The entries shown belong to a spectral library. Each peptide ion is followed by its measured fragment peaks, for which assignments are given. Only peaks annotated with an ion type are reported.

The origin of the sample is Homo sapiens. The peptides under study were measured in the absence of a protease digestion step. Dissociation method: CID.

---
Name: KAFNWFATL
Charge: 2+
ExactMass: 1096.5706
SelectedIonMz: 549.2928
peakList:
  233.149: 0.38  # y2+
  286.175: 0.27  # y3-H2O+
  304.185: 0.11  # y3+
  347.207: 0.06  # b3+
  433.245: 0.26  # y4-H2O+
  444.223: 0.07  # b4-NH3+
  451.255: 0.19  # y4+
  461.251: 0.04  # b4+
  475.231: 0.57  # b8-NH3++
  483.744: 0.51  # b8++
  637.338: 0.06  # y5+
  647.329: 0.49  # b5+
  733.365: 0.05  # y6-H2O+
  751.377: 0.06  # y6+
  777.371: 0.12  # b6-NH3+
  794.397: 0.60  # b6+
  865.434: 0.80  # b7+
  951.474: 0.13  # y8-H2O+
  966.480: 1.00  # b8+
Est. probability: 99%

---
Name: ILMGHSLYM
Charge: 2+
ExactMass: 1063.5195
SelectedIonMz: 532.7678
peakList:
  199.180: 0.11  # a2+
  227.175: 0.12  # b2+
  313.121: 0.33  # y2+
  458.242: 0.17  # b8++
  707.318: 0.11  # y6+
  734.401: 0.07  # b7-H2O+
  752.413: 0.42  # b7+
  838.358: 0.60  # y7+
  915.475: 1.00  # b8+
Est. probability: 99%

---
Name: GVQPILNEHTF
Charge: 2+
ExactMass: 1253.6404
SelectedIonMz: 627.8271
peakList:
  257.160: 0.01  # a3+
  285.155: 0.15  # b3+
  386.183: 0.01  # y3-H2O+
  404.192: 0.02  # y3+
  485.753: 0.02  # y8++
  495.293: 0.04  # b5+
  515.224: 0.01  # y4-H2O+
  533.234: 0.04  # y4+
  540.777: 0.16  # y9-H2O++
  545.289: 0.01  # b10++
  549.783: 0.28  # y9++
  591.349: 0.06  # b6-NH3+
  608.377: 0.11  # b6+
  647.279: 0.17  # y5+
  705.391: 0.01  # b7-NH3+
  722.416: 0.02  # b7+
  760.361: 0.12  # y6+
  834.433: 0.01  # b8-NH3+
  851.465: 0.02  # b8+
  873.445: 0.01  # y7+
  952.487: 0.04  # y8-H2O+
  970.499: 1.00  # y8+
  988.523: 0.01  # b9+
  1081.526: 0.02  # y9-NH3+
  1098.556: 0.01  # y9+
Est. probability: 99%

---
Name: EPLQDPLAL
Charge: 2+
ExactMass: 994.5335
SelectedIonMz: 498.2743
peakList:
  203.139: 0.17  # y2+
  397.208: 0.02  # int DPLA
  413.276: 0.06  # y4+
  450.235: 0.01  # b4-H2O+
  468.245: 0.02  # b4+
  528.301: 0.02  # y5+
  583.272: 0.07  # b5+
  775.401: 0.03  # b7-H2O+
  776.387: 0.05  # b7-NH3+
  793.409: 0.56  # b7+
  846.435: 0.10  # b8-H2O+
  864.446: 1.00  # b8+
Est. probability: 99%

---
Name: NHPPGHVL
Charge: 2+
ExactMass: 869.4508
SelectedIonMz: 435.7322
peakList:
  231.171: 0.07  # y2+
  235.082: 0.40  # b2-NH3+
  237.134: 0.02  # int HV
  252.109: 0.58  # b2+
  310.181: 0.02  # y6++
  312.137: 0.06  # b6-NH3++
  320.650: 0.19  # b6++
  349.161: 0.01  # b3+
  361.671: 0.18  # b7-NH3++
  370.185: 0.71  # b7++
  378.711: 0.02  # y7++
  389.192: 0.02  # int HPPG
  488.262: 0.03  # int PPGHV
  522.304: 0.03  # y5+
  619.356: 1.00  # y6+
  623.268: 0.05  # b6-NH3+
  640.294: 0.19  # b6+
Est. probability: 98%